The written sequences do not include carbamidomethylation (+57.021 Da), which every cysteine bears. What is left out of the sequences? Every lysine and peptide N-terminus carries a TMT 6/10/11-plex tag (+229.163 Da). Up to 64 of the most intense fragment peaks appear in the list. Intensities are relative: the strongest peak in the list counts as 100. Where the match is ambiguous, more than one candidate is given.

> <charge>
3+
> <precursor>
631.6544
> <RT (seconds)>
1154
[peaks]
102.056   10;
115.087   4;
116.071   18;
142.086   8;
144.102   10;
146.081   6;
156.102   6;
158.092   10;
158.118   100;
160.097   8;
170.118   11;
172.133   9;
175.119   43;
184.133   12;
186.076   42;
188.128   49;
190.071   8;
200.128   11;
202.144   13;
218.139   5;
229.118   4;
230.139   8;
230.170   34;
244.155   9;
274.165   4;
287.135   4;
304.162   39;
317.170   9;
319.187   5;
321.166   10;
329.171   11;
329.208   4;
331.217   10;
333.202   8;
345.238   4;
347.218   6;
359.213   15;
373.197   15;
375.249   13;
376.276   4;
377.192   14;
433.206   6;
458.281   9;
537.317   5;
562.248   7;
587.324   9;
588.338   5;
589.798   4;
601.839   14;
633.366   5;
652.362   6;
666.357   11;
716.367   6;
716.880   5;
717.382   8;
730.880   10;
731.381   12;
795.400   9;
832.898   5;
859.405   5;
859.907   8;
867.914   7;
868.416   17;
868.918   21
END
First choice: EVEEKEEEEER - 0.99
Formula: C73[13C]8H131N17[15N]2O32; Mass error: -0.2 ppm; Matched intensity: 33%; Cleavages seen: 10 of 10; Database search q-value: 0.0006; From protein: SH3 domain-binding protein 5 (Sh3bp5, Q9Z131); Neutral mass: 1891.941 Da; Residues whose order the peaks leave open: none
Fragment matches:
175.12 → y1 +R
304.16 → y2 +E
433.21 → y3 +E
562.25 → y4 +E
359.21 → b1 +E
458.28 → b2 +V
587.32 → b3 +E
716.37 → b4 +E
537.32 → b5++ +K
601.84 → b6++ +E
666.36 → b7++ +E
730.88 → b8++ +E
795.40 → b9++ +E
158.09 → y1-NH3
287.14 → y2-NH3
331.22 → a1
102.06 → E immonium
230.17 → whole tag
731.38 → b8++ M+1

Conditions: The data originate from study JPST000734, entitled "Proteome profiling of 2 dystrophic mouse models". The sample under study is from Mus musculus. The sample: strain: C57BL/6 background; material: tibialis anterior muscle; health: mixed: healthy and Duchenne muscular dystrophy models; time: 80 weeks of age; multiplexed genotypes: wild type, mdx, mdx52 (3 mice each); fraction: IEF fraction 23. Digestion protease: trypsin. Instrument: Q Exactive; fragmentation: HCD.